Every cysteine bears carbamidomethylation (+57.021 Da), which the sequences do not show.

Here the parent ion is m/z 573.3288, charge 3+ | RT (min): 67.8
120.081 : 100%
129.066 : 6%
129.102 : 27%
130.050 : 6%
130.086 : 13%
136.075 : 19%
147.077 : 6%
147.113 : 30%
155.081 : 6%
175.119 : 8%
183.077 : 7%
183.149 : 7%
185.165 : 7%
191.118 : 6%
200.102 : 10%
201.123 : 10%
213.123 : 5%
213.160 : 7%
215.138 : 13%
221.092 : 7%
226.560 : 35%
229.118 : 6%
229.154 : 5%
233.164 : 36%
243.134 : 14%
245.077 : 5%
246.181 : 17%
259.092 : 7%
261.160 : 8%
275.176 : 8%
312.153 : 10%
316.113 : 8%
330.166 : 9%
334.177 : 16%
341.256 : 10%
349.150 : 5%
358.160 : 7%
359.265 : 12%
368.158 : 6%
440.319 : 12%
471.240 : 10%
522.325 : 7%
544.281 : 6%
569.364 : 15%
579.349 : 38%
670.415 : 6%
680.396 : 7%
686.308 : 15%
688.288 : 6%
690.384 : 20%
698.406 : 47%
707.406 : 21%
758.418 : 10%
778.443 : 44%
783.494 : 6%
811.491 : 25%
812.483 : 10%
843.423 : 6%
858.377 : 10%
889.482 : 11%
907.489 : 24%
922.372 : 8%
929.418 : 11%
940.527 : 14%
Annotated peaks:
y1 +K	147.11
y2 +V	246.18
y3 +L	359.27
y4 +Y	522.33
y5 +G	579.35
y6 +Q	707.41
y7 +A	778.44
y8 +E	907.49
b3 +KVI	341.26
b4 +V	440.32
b5 +E	569.36
b6 +E	698.41
b7 +L	811.49
b8 +E	940.53
y1-H2O	129.10
y1-NH3	130.09
y2-NH3	229.15
y6-NH3	690.38
y8-H2O	889.48
b6-H2O	680.40
a6	670.42
a7	783.49
int(VI-CO)	185.17
int(AQ)	200.10
int(VE-CO)	201.12
int(VI)	213.16
int(EL-CO)	215.14
int(GY)	221.09
int(VE)	229.12
int(EL)	243.13
int(EE)	259.09
int(GYL)	334.18
int(QGY)	349.15
int(VEE)	358.16
immonium Y	136.08
Proposed sequence: KVIVEELEAQGYLVK
Certainty: 0.99
PTMs: none; Formula: C79H132N18O24; Monoisotopic mass: 1716.9662 Da; Error: -0.9 ppm; Matched intensity: 59%; Backbone bonds with an ion: 12 of 14; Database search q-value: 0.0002; Organism: Fervidobacterium changbaicum; Observed mass: 1716.965 Da

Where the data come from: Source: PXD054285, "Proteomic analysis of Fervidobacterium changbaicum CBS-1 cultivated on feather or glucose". The specimen is from Fervidobacterium changbaicum. Conditions of this sample: strain: CBS-1; genome: CP026721. Enzyme used for proteolysis: trypsin. For these measurements the instrument was Orbitrap Exploris 480.